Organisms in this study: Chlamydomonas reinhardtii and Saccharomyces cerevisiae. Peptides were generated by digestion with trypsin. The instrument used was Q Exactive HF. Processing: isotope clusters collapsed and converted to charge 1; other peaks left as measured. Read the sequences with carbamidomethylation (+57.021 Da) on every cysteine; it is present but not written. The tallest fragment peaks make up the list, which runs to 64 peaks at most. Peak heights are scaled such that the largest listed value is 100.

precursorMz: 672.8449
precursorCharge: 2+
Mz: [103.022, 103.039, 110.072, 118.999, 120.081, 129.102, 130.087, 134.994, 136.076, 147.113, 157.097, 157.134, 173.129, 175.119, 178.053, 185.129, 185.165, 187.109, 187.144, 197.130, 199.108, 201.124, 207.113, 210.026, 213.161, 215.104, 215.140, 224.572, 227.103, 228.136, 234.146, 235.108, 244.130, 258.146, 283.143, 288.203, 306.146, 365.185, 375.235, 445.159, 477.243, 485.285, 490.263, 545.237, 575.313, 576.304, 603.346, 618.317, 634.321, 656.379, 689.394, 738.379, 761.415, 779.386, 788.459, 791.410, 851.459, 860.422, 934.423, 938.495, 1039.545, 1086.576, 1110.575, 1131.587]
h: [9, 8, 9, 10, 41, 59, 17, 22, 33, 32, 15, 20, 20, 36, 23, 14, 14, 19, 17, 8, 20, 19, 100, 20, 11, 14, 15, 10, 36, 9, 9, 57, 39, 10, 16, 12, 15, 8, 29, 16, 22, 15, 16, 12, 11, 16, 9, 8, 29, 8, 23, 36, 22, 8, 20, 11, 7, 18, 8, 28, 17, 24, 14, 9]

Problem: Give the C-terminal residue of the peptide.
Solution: Lysine [K].

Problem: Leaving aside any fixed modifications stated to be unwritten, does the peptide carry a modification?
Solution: No, there is none to report.

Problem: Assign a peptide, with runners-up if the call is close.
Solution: SFATSIYNNLSK (0.99)

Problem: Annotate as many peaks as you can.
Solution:
207.113,a(2)+
129.102,y(1)-H2O+
235.108,b(2)+
120.081,imm F
738.379,y(6)+
136.076,imm Y
147.113,y(1)+
938.495,y(8)+
1039.545,y(9)+
130.087,y(1)-NH3+
306.146,b(3)+
1110.575,y(10)+
575.313,y(5)+
234.146,y(2)+
851.459,y(7)+

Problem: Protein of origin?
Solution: eIF-2-alpha kinase GCN2 (GCN2, P15442, Saccharomyces cerevisiae), residues 1622 to 1633.